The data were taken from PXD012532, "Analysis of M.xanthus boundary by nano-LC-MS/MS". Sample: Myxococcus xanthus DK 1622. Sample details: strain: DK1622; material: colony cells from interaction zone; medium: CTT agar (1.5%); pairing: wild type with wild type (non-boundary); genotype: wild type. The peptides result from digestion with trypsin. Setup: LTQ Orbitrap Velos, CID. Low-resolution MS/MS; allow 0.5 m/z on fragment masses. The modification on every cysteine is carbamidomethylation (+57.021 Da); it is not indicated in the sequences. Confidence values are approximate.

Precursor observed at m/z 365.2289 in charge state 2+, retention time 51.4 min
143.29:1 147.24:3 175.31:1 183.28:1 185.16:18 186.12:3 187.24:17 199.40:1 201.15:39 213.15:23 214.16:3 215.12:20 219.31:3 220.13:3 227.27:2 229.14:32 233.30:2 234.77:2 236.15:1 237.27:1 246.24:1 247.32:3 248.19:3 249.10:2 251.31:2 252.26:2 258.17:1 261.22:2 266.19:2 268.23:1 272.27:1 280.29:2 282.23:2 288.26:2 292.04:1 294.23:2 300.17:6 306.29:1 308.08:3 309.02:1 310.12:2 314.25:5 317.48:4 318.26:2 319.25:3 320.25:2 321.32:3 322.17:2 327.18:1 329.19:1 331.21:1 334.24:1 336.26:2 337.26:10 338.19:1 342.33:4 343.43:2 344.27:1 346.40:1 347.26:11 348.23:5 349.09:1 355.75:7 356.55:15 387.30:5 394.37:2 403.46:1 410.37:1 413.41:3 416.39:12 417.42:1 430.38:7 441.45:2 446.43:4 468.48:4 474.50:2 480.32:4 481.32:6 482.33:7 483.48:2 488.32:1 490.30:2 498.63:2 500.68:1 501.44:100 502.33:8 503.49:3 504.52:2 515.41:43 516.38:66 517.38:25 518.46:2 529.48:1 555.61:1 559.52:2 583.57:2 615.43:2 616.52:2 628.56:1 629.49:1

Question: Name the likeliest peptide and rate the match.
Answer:
#1 DIAIAVK 0.90

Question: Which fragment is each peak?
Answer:
147.24 y1+
430.38 y4+
501.44 y5+
229.14 b2+
201.15 a2+
356.55 p-H2O++
502.33 y5+ isotope

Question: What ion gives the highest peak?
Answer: It is y5+ at m/z 501.44: the last 5 residues (AIAVK), charge 1+.